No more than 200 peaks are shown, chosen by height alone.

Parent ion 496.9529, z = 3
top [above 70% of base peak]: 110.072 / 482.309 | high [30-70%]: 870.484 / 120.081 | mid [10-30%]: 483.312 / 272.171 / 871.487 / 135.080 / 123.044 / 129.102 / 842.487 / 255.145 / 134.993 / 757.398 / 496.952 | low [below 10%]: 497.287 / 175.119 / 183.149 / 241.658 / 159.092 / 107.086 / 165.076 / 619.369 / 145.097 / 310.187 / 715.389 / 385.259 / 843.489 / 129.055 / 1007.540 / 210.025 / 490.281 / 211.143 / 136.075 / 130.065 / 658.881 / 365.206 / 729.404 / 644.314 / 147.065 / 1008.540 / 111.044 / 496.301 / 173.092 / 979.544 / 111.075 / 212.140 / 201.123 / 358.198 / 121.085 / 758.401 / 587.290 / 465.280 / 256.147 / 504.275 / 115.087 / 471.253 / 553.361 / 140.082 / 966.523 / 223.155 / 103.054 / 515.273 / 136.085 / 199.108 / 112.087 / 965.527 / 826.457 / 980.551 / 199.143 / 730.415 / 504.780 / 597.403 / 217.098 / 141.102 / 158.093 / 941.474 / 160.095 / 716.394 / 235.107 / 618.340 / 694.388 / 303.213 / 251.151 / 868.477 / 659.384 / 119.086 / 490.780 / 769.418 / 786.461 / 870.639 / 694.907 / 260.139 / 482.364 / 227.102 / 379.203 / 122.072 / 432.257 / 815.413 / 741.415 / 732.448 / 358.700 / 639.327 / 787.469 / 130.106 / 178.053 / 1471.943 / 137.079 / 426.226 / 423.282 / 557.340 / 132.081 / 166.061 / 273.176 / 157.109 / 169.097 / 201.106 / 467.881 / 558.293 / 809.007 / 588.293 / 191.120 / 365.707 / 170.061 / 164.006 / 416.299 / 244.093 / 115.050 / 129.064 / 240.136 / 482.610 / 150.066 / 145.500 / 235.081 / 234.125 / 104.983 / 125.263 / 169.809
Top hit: TAWRELLHPLPR, 99%
Bond coverage: 9 of 11
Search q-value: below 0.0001
From protein: Uncharacterized protein (LtaPh_0508800, A0A640K953)
Organism: Leishmania tarentolae
Neutral mass: 1487.837 Da
Peak assignments: 110.072 [imm. H] | 111.075 [imm. H isotope] | 112.087 [imm. R-NH3] | 145.097 [a2] | 157.109 [y1-H2O] | 158.093 [y1-NH3] | 159.092 [imm. W] | 160.095 [imm. W isotope] | 173.092 [b2] | 175.119 [y1] | 183.149 [int PL-CO] | 211.143 [int PL] | 223.155 [int LH-CO] | 241.658 [y4^2+] | 251.151 [int LH] | 255.145 [y2-NH3] | 256.147 [y2-NH3 isotope] | 272.171 [y2] | 273.176 [y2 isotope] | 310.187 [y5^2+] | 379.203 [b6^2+] | 385.259 [y3] | 465.280 [y4-NH3] | 482.309 [y4] | 483.312 [y4 isotope] | 496.952 [p^3+] | 497.287 [p^3+ isotope] | 504.275 [b8^2+] | 504.780 [b8^2+ isotope] | 515.273 [b4] | 619.369 [y5] | 644.314 [b5] | 658.881 [y10^2+] | 659.384 [y10^2+ isotope] | 729.404 [a6] | 732.448 [y6] | 757.398 [b6] | 758.401 [b6 isotope] | 842.487 [a7] | 843.489 [a7 isotope] | 870.484 [b7] | 871.487 [b7 isotope] | 979.544 [a8] | 980.551 [a8 isotope] | 1007.540 [b8] | 1008.540 [b8 isotope]

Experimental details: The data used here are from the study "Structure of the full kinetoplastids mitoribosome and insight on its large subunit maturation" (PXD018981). The study covers Leishmania tarentolae and Trypanosoma cruzi cruzi. The peptides result from digestion with trypsin. Recorded with HCD fragmentation (instrument: Q Exactive).